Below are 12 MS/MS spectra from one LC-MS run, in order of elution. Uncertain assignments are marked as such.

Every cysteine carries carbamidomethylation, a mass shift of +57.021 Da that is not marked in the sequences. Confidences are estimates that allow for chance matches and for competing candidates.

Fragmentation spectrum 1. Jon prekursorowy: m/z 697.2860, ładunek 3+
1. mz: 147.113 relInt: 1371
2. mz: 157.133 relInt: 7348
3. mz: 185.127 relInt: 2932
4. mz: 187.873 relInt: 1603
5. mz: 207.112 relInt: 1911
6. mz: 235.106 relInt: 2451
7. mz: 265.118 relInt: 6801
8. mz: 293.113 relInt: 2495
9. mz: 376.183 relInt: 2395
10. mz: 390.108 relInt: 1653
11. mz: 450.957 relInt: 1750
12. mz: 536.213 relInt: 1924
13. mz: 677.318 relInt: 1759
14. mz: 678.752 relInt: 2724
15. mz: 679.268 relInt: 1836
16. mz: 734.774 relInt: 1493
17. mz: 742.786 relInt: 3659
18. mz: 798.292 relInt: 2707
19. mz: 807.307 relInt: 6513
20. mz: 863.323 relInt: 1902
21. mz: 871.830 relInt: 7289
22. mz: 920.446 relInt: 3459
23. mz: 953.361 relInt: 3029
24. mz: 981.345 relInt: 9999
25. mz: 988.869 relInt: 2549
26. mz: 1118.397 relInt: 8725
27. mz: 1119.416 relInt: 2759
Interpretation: LAYEEGATHHGGCGNCGGDK (confidence 99%)
Mods: only the fixed ones | Theoretical neutral mass: 2088.8378 Da | Backbone bonds with an ion: 11 of 19 | Residues whose order the peaks leave open: G6-A7, T8-H9, G11-N15, G17-D19
Peak annotations: y1 (147.11) | a2 (157.13) | b2 (185.13) | internal AY-CO (207.11) | internal AY (235.11) | internal YE-CO (265.12) | internal YE (293.11) | y4 (376.18) | internal CGGD (390.11) | y5 (536.21) | y13^2 (678.75) | y15^2 (742.79) | y16-H2O^2 (798.29) | y16^2 (807.31) | y17-NH3^2 (863.32) | y17^2 (871.83) | y18^2 (953.36) | y10 (981.35) | y19^2 (988.87) | y11 (1118.40)

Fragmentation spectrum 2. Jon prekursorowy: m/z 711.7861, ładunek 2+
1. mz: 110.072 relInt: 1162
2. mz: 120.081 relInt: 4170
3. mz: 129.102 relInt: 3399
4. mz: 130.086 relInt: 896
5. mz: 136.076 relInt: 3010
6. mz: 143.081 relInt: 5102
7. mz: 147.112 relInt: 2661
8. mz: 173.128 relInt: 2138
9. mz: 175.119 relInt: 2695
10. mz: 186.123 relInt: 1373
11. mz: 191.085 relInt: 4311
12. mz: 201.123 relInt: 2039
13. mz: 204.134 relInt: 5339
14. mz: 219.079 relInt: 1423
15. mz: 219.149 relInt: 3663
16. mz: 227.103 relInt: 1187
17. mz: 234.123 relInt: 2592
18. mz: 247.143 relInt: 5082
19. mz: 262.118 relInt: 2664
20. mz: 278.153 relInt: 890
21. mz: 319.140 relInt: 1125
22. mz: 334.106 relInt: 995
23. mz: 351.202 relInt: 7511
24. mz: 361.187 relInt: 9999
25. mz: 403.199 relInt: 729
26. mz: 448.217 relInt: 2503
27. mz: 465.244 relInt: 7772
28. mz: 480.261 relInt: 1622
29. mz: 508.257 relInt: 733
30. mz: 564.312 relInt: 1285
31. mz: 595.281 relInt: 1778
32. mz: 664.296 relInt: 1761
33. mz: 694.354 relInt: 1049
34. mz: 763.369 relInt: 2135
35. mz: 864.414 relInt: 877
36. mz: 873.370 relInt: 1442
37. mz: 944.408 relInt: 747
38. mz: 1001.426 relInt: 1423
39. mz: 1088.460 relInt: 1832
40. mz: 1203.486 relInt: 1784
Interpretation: unknown

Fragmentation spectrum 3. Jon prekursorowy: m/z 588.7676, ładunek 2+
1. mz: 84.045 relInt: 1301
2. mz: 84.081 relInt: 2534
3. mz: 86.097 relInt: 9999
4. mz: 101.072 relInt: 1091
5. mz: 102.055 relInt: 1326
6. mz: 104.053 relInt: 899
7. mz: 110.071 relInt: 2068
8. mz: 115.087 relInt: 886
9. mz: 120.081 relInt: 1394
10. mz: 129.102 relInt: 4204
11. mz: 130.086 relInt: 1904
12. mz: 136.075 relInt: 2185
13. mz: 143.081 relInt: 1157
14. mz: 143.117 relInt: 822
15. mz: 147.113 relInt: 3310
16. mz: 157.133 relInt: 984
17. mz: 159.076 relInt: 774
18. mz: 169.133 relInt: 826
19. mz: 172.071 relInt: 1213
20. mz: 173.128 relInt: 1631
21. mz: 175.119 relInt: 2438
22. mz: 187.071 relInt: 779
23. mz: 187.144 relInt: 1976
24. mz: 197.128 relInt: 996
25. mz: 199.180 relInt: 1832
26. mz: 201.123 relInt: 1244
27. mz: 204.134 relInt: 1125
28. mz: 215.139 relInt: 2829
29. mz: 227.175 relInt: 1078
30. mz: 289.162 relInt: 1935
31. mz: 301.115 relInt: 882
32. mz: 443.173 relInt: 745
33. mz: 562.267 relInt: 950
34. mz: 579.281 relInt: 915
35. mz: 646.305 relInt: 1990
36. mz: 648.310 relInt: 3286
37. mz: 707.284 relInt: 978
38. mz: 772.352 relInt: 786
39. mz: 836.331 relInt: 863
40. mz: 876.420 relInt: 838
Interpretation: NGEEVPFDNR (confidence 80%)
Peak annotations: imm E-H2O (84.05) | imm E (102.06) | imm F (120.08) | b2 (172.07) | y1 (175.12) | y2 (289.16) | b3 (301.12) | y5 (648.31) | y7 (876.42)

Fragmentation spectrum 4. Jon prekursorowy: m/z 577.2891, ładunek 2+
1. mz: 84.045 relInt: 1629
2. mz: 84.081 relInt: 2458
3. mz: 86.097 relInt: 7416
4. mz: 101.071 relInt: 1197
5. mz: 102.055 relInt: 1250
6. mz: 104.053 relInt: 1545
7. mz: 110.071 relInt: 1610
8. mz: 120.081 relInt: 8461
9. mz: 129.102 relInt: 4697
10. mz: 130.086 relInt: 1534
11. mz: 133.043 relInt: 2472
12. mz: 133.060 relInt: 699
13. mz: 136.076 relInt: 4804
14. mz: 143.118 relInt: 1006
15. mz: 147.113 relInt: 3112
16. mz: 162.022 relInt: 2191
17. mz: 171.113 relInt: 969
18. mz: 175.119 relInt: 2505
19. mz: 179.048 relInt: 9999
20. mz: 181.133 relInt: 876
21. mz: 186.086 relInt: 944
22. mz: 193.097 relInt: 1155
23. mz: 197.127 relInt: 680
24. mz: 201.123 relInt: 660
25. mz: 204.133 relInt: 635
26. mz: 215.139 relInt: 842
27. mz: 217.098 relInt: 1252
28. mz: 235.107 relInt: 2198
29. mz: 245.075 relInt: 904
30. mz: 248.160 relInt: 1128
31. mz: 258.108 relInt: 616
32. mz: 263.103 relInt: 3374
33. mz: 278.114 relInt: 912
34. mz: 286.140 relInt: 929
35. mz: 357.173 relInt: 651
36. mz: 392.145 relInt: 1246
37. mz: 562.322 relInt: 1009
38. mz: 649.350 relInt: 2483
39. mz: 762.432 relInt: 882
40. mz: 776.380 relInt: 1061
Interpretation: FDELSGGSLTK (confidence 90%)
Mods: none | Theoretical neutral mass: 1152.5663 Da | Backbone bonds with an ion: 6 of 10 | Residues whose order the peaks leave open: F1-D2, G6-L9
Peak annotations: imm E-H2O (84.05) | imm K-NH3 (84.08) | imm L/I (86.10) | imm E (102.06) | imm F (120.08) | y1-H2O (129.10) | y1-NH3 (130.09) | y1 (147.11) | a2 (235.11) | y2 (248.16) | b2 (263.10) | b3 (392.15) | y6 (562.32) | y7 (649.35) | y8 (762.43)

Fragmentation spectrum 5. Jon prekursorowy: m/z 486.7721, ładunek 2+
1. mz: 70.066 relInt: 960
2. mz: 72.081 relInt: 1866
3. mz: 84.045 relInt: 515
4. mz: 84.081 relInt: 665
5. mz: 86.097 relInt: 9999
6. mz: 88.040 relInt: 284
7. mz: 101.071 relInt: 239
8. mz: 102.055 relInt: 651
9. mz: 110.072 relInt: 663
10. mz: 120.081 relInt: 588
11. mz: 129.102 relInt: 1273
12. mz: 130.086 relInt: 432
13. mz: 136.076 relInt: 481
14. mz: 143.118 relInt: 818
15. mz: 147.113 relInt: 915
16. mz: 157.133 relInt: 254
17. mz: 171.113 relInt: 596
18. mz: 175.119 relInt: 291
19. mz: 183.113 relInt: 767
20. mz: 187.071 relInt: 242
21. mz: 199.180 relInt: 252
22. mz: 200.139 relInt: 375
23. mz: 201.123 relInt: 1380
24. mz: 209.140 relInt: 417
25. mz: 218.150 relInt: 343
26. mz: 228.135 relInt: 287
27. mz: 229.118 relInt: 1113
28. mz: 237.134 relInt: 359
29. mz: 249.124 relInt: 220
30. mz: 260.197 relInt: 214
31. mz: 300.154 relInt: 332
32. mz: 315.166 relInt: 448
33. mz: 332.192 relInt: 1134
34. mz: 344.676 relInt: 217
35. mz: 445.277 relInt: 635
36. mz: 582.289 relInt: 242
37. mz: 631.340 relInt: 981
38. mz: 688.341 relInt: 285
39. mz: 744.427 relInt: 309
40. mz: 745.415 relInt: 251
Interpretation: DLGEILQGK (confidence 65%)
Peak annotations: imm E-H2O (84.05) | imm K-NH3 (84.08) | imm L/I (86.10) | a1 (88.04) | imm Q (101.07) | imm E (102.06) | y1-H2O (129.10) | y1-NH3 (130.09) | internal LG-CO (143.12) | y1 (147.11) | internal LG (171.11) | internal GE (187.07) | a2 (201.12) | b2 (229.12) | internal LGE (300.15) | y3-NH3 (315.17) | y3 (332.19) | y4 (445.28) | y7 (744.43)

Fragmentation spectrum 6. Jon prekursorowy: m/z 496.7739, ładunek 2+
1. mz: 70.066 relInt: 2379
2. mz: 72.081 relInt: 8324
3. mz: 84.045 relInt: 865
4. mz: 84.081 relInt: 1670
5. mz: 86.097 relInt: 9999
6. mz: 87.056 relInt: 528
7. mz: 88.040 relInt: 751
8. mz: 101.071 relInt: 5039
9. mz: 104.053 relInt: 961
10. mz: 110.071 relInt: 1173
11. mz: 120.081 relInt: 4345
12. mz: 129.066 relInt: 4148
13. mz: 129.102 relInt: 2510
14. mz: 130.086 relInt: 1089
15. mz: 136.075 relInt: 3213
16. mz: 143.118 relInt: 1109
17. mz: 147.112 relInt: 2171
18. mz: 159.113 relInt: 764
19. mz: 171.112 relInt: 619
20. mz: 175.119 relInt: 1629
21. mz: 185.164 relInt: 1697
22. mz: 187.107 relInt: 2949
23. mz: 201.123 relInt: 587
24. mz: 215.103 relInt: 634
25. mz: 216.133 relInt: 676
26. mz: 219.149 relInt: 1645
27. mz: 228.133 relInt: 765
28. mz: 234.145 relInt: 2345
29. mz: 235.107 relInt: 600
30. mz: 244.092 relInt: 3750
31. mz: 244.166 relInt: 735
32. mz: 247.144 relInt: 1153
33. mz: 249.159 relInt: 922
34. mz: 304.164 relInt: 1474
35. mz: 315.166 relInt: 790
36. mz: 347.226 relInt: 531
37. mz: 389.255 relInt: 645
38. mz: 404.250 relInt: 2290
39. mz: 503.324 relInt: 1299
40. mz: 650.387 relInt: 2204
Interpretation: GADVFVGLSK (confidence 99%)
Mods: none | Theoretical neutral mass: 991.5338 Da | Backbone bonds with an ion: 7 of 9 | Residues whose order the peaks leave open: G1-A2, F5-V6
Peak annotations: imm V (72.08) | imm K-NH3 (84.08) | imm L/I (86.10) | imm D (88.04) | a2 (101.07) | imm F (120.08) | b2 (129.07) | y1-H2O (129.10) | y1-NH3 (130.09) | internal GL-CO (143.12) | y1 (147.11) | internal GL (171.11) | internal DV-CO (187.11) | internal LS (201.12) | internal DV (215.10) | y2-H2O (216.13) | internal VF-CO (219.15) | y2 (234.15) | b3 (244.09) | internal VF (247.14) | internal FVG (304.16) | y3 (347.23) | y4 (404.25) | y6 (650.39)

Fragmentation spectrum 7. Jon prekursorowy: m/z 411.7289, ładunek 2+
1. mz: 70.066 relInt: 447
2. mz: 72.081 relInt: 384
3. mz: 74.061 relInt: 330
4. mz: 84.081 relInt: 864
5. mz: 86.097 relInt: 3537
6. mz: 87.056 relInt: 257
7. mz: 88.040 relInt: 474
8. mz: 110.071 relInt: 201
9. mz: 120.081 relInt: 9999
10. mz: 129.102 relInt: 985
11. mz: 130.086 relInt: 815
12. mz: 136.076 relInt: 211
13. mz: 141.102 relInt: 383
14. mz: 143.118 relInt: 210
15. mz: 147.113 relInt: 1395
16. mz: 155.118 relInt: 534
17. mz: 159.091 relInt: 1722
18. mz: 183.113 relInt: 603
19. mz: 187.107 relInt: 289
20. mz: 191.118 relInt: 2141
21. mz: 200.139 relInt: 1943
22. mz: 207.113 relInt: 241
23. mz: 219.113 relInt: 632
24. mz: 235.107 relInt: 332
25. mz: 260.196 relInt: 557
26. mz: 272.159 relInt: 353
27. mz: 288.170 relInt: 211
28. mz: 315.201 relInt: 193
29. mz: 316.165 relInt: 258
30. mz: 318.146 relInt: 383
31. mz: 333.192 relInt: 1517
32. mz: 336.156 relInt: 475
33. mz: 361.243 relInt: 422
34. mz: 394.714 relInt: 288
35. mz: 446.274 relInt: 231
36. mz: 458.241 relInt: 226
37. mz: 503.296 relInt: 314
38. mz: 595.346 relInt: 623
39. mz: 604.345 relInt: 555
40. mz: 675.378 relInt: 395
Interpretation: FATGLWK (confidence 95%)
Mods: none | Theoretical neutral mass: 821.4436 Da | Backbone bonds with an ion: 6 of 6 | Residues whose order the peaks leave open: none
Peak annotations: imm T (74.06) | imm K-NH3 (84.08) | imm L/I (86.10) | imm F (120.08) | y1-H2O (129.10) | y1-NH3 (130.09) | y1 (147.11) | imm W (159.09) | a2 (191.12) | b2 (219.11) | internal TGL (272.16) | y2-NH3 (316.17) | y2 (333.19) | y3 (446.27) | internal TGLW (458.24) | y4 (503.30) | y5 (604.35) | y6 (675.38)

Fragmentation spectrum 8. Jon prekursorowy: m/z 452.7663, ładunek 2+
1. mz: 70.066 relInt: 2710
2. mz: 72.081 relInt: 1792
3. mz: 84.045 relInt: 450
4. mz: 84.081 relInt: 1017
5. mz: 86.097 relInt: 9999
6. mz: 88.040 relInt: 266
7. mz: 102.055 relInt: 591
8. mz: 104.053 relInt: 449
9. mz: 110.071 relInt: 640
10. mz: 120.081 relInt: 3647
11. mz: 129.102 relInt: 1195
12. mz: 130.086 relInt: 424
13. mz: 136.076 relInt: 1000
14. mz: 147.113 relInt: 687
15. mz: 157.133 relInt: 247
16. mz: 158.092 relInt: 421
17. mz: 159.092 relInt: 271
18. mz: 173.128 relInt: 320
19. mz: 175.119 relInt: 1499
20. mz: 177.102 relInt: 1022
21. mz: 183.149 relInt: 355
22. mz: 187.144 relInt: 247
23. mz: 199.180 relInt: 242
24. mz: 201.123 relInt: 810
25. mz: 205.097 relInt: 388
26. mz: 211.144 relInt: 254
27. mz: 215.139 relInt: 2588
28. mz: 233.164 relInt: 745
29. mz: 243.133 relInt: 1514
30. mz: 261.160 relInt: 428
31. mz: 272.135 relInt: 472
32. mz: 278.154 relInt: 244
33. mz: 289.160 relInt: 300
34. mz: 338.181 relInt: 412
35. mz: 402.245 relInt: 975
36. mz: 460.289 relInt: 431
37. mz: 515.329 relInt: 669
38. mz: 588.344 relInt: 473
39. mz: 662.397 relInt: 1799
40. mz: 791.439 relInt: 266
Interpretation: LEFIINR (confidence 95%)
Mods: none | Theoretical neutral mass: 903.5178 Da | Backbone bonds with an ion: 6 of 6 | Residues whose order the peaks leave open: none
Peak annotations: imm E-H2O (84.05) | imm L/I (86.10) | imm E (102.06) | imm F (120.08) | y1-NH3 (158.09) | y1 (175.12) | a2 (215.14) | internal FI-CO (233.16) | b2 (243.13) | internal FI (261.16) | y2-NH3 (272.14) | y2 (289.16) | y3 (402.25) | y4 (515.33) | y5 (662.40) | y6 (791.44)

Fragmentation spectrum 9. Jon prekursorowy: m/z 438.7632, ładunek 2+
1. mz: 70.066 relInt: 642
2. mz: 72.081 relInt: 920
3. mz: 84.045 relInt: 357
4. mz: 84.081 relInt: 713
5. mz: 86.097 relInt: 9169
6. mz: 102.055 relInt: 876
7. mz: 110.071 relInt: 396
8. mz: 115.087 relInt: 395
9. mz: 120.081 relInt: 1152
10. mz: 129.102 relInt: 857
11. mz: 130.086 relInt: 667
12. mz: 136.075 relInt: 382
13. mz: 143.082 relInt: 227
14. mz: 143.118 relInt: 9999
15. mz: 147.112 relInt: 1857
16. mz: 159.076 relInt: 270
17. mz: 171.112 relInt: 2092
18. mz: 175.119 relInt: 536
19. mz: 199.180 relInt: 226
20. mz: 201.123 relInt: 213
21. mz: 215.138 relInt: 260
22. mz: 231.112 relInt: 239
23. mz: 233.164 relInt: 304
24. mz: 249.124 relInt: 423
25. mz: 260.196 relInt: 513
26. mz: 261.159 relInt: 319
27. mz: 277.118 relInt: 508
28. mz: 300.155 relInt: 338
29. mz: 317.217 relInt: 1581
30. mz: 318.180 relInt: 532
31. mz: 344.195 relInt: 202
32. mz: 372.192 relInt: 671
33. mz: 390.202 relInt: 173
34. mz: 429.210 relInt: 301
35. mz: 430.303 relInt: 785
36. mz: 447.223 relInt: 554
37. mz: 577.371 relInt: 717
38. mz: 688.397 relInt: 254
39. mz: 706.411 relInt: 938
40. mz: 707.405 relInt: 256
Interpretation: GLEFLGIK (confidence 95%)
Mods: none | Theoretical neutral mass: 875.5117 Da | Backbone bonds with an ion: 6 of 7 | Residues whose order the peaks leave open: G1-L2
Peak annotations: imm E-H2O (84.05) | imm K-NH3 (84.08) | imm L/I (86.10) | imm E (102.06) | imm F (120.08) | y1-H2O (129.10) | y1-NH3 (130.09) | a2 (143.12) | y1 (147.11) | b2 (171.11) | internal FL-CO (233.16) | internal EF-CO (249.12) | y2 (260.20) | internal FL (261.16) | internal EF (277.12) | b3 (300.16) | y3 (317.22) | internal FLG (318.18) | internal LEF-H2O (372.19) | internal LEF (390.20) | b4-H2O (429.21) | y4 (430.30) | b4 (447.22) | y5 (577.37) | y6-H2O (688.40) | y6 (706.41)

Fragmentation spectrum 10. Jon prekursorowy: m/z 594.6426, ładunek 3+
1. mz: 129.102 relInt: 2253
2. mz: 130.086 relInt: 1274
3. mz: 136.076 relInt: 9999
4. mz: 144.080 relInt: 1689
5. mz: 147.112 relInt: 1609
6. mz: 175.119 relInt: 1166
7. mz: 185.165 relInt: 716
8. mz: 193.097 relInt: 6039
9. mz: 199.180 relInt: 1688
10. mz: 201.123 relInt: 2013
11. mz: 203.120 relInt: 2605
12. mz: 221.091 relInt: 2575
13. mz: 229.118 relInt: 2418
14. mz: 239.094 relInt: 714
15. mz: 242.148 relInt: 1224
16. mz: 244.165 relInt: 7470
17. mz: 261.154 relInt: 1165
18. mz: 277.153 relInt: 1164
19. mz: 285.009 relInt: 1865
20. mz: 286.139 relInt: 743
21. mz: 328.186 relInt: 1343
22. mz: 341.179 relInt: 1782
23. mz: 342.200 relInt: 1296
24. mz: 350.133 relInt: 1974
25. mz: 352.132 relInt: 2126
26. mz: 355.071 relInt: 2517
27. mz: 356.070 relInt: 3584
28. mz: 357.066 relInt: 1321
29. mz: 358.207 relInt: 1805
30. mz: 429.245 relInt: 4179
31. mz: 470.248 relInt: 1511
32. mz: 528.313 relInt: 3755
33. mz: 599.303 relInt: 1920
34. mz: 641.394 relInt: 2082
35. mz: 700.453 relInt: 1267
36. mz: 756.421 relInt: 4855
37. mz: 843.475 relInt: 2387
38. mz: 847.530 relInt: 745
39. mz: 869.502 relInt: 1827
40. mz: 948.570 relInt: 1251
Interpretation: no confident match

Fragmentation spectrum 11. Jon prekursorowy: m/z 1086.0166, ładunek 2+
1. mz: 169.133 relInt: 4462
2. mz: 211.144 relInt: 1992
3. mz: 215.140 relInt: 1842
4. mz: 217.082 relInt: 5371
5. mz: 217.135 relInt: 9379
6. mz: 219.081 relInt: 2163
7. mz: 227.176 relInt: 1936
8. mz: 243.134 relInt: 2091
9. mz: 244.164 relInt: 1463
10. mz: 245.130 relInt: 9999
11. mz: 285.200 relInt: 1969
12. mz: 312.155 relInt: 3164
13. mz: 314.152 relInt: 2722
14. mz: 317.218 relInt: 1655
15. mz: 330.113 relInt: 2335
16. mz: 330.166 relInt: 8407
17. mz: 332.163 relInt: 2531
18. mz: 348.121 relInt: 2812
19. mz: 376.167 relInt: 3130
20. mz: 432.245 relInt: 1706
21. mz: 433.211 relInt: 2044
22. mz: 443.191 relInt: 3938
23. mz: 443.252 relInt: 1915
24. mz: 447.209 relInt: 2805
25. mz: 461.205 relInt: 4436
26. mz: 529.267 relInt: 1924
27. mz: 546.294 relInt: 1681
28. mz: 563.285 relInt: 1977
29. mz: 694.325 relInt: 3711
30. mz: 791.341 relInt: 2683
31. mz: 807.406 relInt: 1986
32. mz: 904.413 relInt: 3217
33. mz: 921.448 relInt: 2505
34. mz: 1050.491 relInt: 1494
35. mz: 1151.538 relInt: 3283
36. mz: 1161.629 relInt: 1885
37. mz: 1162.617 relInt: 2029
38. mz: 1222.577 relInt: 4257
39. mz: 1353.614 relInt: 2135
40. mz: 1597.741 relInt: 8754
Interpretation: unknown

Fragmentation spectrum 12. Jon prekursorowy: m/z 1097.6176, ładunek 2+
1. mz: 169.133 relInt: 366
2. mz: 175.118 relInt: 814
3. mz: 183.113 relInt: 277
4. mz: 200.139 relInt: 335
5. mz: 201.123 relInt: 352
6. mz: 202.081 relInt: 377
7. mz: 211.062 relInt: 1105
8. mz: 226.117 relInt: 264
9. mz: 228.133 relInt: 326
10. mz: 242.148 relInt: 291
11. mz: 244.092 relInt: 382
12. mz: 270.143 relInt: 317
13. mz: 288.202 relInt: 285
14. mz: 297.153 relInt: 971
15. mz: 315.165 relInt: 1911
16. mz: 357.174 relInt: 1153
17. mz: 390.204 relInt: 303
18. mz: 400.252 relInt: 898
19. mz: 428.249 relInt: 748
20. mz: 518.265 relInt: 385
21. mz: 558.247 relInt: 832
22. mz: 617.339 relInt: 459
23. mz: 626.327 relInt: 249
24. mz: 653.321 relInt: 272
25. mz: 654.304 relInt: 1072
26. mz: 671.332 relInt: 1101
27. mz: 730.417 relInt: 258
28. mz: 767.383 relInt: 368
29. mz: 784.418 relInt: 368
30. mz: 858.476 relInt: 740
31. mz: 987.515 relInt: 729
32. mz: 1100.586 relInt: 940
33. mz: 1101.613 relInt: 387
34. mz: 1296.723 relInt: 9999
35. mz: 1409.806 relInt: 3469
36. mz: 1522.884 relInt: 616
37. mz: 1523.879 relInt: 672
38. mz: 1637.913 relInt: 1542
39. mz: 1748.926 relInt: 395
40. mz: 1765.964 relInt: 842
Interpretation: no reliable match

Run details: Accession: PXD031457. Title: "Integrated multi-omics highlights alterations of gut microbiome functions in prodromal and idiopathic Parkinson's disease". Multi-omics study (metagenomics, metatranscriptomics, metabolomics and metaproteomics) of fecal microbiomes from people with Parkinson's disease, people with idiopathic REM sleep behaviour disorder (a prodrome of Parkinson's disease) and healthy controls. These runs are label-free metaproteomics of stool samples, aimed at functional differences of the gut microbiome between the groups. Recorded for this sample: organism: human gut metagenome; material: feces. Enzymatic digestion was performed using trypsin. Spectra were acquired on Q Exactive HF.